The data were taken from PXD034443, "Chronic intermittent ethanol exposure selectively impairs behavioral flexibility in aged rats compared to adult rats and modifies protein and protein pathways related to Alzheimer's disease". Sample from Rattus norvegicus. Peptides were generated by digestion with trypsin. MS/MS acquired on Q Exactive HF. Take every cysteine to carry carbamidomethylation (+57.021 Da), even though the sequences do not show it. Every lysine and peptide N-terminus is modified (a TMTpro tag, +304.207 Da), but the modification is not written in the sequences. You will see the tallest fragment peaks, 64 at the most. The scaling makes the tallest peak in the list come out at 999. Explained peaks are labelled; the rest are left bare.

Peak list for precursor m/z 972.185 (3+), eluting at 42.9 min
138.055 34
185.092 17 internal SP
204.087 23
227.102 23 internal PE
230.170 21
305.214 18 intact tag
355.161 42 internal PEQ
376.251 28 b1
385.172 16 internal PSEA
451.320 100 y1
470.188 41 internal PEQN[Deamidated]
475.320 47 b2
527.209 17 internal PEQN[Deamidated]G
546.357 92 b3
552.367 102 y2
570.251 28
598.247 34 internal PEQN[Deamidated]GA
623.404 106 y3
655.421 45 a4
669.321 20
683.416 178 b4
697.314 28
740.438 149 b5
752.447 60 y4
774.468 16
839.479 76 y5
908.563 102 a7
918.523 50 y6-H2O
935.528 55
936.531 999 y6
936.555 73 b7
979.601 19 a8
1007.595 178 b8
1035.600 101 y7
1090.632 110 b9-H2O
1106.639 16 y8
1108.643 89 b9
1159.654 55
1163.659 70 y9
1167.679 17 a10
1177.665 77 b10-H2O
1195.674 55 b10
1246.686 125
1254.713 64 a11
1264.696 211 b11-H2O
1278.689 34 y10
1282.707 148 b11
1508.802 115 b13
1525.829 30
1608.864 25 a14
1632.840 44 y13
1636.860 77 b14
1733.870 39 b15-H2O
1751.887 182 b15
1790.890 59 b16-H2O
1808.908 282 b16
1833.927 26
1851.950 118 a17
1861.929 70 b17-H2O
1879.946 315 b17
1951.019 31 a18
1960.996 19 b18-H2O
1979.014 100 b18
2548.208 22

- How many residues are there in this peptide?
  Length: 24 residues.

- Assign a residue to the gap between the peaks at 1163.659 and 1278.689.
  Gap of 115.030 observed, consistent with residue mass 115.027 for asparagine (N) with deamidation.

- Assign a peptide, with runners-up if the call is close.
  * AVAHGPVATSSPEQN[Deamidated]GAVPSEATK [99%]